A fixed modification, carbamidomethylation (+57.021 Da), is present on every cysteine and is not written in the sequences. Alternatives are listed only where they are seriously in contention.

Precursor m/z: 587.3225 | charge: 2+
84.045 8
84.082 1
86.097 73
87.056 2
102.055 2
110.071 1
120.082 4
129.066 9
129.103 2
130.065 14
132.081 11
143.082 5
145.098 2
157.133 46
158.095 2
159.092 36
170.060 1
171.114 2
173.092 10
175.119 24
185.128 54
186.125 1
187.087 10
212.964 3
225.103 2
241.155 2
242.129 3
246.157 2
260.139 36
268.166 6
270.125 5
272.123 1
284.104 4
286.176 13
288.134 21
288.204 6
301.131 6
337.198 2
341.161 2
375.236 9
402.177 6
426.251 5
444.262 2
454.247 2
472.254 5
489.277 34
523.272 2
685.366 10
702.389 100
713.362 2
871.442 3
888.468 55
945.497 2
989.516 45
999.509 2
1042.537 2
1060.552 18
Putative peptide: LATWNVNSIR
Estimated probability: 0.99
Modified residues: none
Elemental formula: C52H84N16O15
Calculated monoisotopic mass: 1172.6302 Da
Precursor error: +0.2 ppm
Explained intensity: 86%
Cleavages seen: 8 of 9
Observed mass: 1172.630 Da
Residues the ladder does not order: N5-V6
Assigned peaks:
86.097  Imm-L/I
87.056  Imm-N
145.098  internal AT-28
157.133  a2
158.095  y1-17
159.092  Imm-W
173.092  internal AT
175.119  y1
185.128  b2
260.139  internal TW-28
268.166  b3-18
270.125  internal TW-18
286.176  b3
288.134  internal TW
288.204  y2
301.131  internal WN
375.236  y3
402.177  internal TWN
444.262  a4
454.247  b4-18
472.254  b4
489.277  y4
685.366  b6
702.389  y6
871.442  y7-17
888.468  y7
989.516  y8
1042.537  y9-18
1060.552  y9

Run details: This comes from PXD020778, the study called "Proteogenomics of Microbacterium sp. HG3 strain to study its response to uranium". The sample analysed here came from Microbacterium sp. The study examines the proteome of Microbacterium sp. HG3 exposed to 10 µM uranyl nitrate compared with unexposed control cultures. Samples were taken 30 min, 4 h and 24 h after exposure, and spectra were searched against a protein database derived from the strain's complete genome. Proteins were subjected to digestion with trypsin. The data come from Q Exactive HF.